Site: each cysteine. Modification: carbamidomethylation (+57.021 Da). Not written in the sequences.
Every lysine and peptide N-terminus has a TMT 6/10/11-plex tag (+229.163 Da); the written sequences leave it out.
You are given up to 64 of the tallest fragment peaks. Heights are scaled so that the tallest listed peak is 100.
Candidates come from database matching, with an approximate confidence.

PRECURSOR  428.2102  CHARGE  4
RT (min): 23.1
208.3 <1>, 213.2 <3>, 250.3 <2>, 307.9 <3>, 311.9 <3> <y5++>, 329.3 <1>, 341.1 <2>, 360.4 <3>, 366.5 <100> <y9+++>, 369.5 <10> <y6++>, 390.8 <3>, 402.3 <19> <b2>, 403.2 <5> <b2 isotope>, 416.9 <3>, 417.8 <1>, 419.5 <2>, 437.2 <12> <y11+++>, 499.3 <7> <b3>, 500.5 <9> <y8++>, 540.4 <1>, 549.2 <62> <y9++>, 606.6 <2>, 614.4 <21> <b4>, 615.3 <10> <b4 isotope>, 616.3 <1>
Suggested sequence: GDPDPFDDRHPGR
Reliability: 0.99
Alternatives: none
PTMs: only the fixed ones; Mass error: -0.2 ppm; Matched intensity: 90%; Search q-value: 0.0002; From protein: DDB1- and CUL4-associated factor 1 (DCAF1, Q9Y4B6); Organism: Homo sapiens; Observed mass: 1708.812 Da; Residues the ladder does not order: G1-D2, F6-D7, R9-R13

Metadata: Organism of origin: Homo sapiens. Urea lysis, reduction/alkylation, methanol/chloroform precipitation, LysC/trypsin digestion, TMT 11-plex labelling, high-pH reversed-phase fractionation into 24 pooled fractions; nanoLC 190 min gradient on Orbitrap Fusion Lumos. Conditions of this sample: run type: fraction series; strain: Jurkat; material: cells; health: T-cell acute lymphoblastic leukemia cell line; time: 4 hours; tmt channels: vehicle (DMSO) x3, ALV1 1 µM, ALV2 1 µM; fraction: 23. Proteins were cut into peptides with trypsin. Recorded with CID fragmentation (instrument: Orbitrap Fusion Lumos). Fragments were measured at unit resolution, so match them within 0.5 m/z.